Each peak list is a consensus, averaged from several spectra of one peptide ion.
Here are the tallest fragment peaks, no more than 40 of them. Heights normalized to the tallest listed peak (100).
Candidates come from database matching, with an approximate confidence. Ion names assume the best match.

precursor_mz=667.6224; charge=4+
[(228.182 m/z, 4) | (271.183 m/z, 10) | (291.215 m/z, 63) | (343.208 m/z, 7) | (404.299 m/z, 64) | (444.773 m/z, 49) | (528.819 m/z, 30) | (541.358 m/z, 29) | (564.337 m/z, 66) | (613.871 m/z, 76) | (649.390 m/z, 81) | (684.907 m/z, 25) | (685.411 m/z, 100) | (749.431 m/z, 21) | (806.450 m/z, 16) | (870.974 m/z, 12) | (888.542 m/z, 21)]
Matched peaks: 291.215 -> y1 +K(+144.10), 404.299 -> y2 +I, 541.358 -> y3 +H, 271.183 -> y3^2, 685.411 -> y5 +GS, 343.208 -> y5^2, 888.542 -> b6, 444.773 -> b6^2, 528.819 -> b8^2 +PA, 564.337 -> b9^2 +A, 613.871 -> b10^2 +V, 649.390 -> b11^2 +A, 684.907 -> b12^2 +A, 749.431 -> b13^2 +E, 806.450 -> b14^2 +N, 870.974 -> b15^2 +E
Best hit: (+144.10)-LASEAK(+144.10)PAAVAAENEEIGSHIK(+144.10)
Conf.: confident, 99%
Chemical formula: C108[13C]9H195N30[15N]3O37 | Theoretical neutral mass: 2666.4605 Da | Order not shown by the fragments: L1-K6, P7-A8, E16-I17, G18-S19

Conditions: Sample species: Plasmodium falciparum. Fragmented using HCD.